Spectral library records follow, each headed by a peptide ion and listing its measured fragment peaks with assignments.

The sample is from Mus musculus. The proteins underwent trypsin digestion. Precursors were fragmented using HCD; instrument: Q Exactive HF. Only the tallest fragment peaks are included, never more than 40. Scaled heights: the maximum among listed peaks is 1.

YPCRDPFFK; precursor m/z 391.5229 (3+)
110.072, 0.070
119.049, 0.102
120.081, 0.272 [Imm-F]
129.102, 0.270 [y1-H2O]
130.086, 0.170 [y1-NH3]
134.993, 0.023
136.076, 1.000 [Imm-Y]
147.044, 0.098
147.113, 0.210 [y1]
149.023, 0.197
156.077, 0.031
167.034, 0.037
204.134, 0.044
217.135, 0.036 [internal PF-CO]
235.143, 0.042
236.601, 0.045
245.129, 0.051 [internal PF]
285.133, 0.037
293.114, 0.022
294.181, 0.138 [y2]
301.336, 0.047
337.167, 0.037 [y8+++]
344.665, 0.104
358.663, 0.020
375.145, 0.027 [internal CRD]
400.211, 0.037
418.201, 0.023
441.249, 0.025 [y3]
455.171, 0.028
456.723, 0.034 [y7++]
472.196, 0.235 [internal PCRD]
505.249, 0.110 [y8++]
536.311, 0.036
538.303, 0.146 [y4]
624.344, 0.022
625.345, 0.044
688.323, 0.074
716.318, 0.134 [internal PCRDPF]
835.393, 0.055
863.388, 0.049
Confidence: almost certain, 99%

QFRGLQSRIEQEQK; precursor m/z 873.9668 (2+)
216.796, 0.065
216.824, 0.054
275.171, 0.014 [y2]
301.332, 0.037
415.212, 0.011 [b3-NH3]
432.235, 0.037 [b3]
532.275, 0.035 [y4]
608.335, 0.047 [b10++]
661.318, 0.013 [y5]
672.359, 0.018 [b11++]
722.889, 0.015
723.385, 0.017
727.882, 0.018 [b12-H2O++]
728.375, 0.021 [b12-NH3++]
736.885, 0.117 [b12++]
774.397, 0.020 [y6]
786.909, 0.011
792.400, 0.021 [b13-NH3++]
800.912, 0.094 [b13++]
801.408, 0.167 [b13++ isotope]
809.919, 0.682
810.293, 0.011
834.937, 0.018
844.447, 0.028
851.965, 0.011
852.953, 0.035
855.943, 0.012
856.447, 0.120
856.943, 0.147
857.934, 0.030
858.954, 0.012
864.960, 0.467 [p-H2O++]
865.457, 1.000 [p-NH3++]
865.661, 0.014
866.256, 0.015
1198.632, 0.017 [b10-NH3]
1216.659, 0.012
1315.697, 0.031 [y11]
1455.741, 0.014 [b12-NH3]
1456.726, 0.011
Confidence: almost certain, 99%

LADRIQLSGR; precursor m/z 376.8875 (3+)
102.055, 0.115
110.072, 0.136
120.081, 0.708
128.095, 0.351
129.103, 0.345
130.086, 0.246
136.076, 0.355
147.113, 0.406
152.071, 0.160
156.089, 0.108
157.133, 0.110 [a2]
159.092, 0.070
159.113, 0.376
173.092, 0.086
175.119, 0.126 [y1]
201.123, 0.249
207.112, 0.177
217.082, 0.069
217.279, 0.094
217.306, 0.177
235.107, 0.092
260.197, 0.135
288.203, 0.271
301.334, 0.076
305.182, 0.081
316.151, 0.072
319.174, 0.067 [y3]
346.141, 0.099
364.149, 0.100
415.254, 0.235 [y7++]
432.258, 0.084 [y4]
440.188, 0.106
454.184, 0.072
463.186, 0.124
472.767, 0.352 [y8++]
499.776, 0.083 [y9-NH3++]
506.294, 0.067
508.286, 1.000 [y9++]
560.313, 0.068 [y5]
575.342, 0.093
Confidence: almost certain, 99%